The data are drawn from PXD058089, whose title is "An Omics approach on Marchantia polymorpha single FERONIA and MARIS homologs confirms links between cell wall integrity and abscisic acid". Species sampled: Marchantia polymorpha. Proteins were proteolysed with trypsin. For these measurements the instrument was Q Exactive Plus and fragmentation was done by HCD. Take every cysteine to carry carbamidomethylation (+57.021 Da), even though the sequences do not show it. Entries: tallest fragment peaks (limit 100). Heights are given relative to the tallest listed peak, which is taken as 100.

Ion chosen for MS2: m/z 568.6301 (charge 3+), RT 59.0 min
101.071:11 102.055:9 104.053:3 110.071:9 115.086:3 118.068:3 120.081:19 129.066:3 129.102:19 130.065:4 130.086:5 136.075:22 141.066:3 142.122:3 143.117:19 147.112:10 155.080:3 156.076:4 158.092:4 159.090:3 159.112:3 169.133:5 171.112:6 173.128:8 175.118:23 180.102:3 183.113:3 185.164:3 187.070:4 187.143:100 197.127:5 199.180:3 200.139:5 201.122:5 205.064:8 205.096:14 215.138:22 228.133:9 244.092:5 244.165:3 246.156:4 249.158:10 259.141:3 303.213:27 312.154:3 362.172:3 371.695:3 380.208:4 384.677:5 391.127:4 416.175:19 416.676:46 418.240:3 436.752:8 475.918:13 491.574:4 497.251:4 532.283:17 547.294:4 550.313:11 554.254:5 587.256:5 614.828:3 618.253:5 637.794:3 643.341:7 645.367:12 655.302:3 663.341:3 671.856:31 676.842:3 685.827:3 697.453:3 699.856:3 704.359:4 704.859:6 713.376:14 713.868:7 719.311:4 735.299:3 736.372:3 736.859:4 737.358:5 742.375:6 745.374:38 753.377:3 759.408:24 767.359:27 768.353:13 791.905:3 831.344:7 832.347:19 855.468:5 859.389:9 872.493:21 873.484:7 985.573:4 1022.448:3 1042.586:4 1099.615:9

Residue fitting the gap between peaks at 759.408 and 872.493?
Gap: 113.085 | Match: leucine or isoleucine (L/I) | Residue mass: 113.084

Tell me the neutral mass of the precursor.
Computed: 1702.868 Da. Method: (m/z − 1.00728) × 3.

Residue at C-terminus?
Arginine (R).

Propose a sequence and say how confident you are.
{"TLM(+15.99)GGEGGILNINDKR": "very high"}

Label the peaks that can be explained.
102.055 -> imm. E; 104.053 -> imm. M; 143.117 -> int GI-CO; 158.092 -> y1-NH3+; 171.112 -> int GI; 175.118 -> y1+; 187.070 -> int GE; 187.143 -> a2+; 197.127 -> b2-H2O+; 200.139 -> int LN-CO; 205.064 -> int M(+15.99)G; 215.138 -> b2+; 228.133 -> int LN; 244.092 -> int GGE; 303.213 -> y2+; 362.172 -> b3+; 371.695 -> y6-NH3++; 380.208 -> y6++; 391.127 -> int M(+15.99)GGE; 418.240 -> y3+; 436.752 -> y7++; 497.251 -> y14+++; 532.283 -> y4+; 547.294 -> p-CH4SO+++; 550.313 -> y10++; 614.828 -> y11++; 643.341 -> y12++; 645.367 -> y5+; 655.302 -> b8-CH4SO+; 663.341 -> y13-NH3++; 671.856 -> y13++; 713.376 -> y14-CH4SO++; 736.372 -> y14-H2O++; 736.859 -> y14-NH3++; 737.358 -> y14-NH3++ 13C; 742.375 -> y6-NH3+; 745.374 -> y14++; 759.408 -> y6+; 855.468 -> y7-NH3+; 872.493 -> y7+; 985.573 -> y8+; 1099.615 -> y10+